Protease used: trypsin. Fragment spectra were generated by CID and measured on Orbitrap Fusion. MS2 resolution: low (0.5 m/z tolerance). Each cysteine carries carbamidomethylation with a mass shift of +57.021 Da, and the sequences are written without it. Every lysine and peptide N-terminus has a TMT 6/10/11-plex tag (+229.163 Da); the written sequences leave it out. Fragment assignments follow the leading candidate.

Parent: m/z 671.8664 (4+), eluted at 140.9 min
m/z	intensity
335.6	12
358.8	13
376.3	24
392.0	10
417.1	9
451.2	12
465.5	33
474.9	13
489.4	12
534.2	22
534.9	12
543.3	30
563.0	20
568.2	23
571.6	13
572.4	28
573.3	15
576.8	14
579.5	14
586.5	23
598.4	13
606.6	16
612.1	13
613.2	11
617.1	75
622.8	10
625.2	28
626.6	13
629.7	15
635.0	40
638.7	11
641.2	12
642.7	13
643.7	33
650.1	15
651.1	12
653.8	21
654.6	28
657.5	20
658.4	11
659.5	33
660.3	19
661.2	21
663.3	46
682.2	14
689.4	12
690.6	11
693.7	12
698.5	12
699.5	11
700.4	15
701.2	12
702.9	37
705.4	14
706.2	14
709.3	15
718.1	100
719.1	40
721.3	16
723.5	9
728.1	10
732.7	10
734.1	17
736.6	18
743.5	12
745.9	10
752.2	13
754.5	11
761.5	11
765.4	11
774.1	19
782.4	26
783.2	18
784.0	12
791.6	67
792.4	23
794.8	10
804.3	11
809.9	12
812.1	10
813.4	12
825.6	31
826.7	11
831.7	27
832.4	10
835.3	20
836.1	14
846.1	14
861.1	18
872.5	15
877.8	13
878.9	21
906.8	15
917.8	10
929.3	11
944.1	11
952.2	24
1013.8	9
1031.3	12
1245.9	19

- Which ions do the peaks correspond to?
  y10^2 718.1
y11^2 +F 791.6
y14^2 +FSS 952.2
y14^3 635.0
b4 572.4
b6 +PI 782.4
b7^2 +F 465.5
b10-H2O^2 617.1

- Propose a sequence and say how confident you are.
  SAALPIFSSFVSNWDEATKR, fairly confident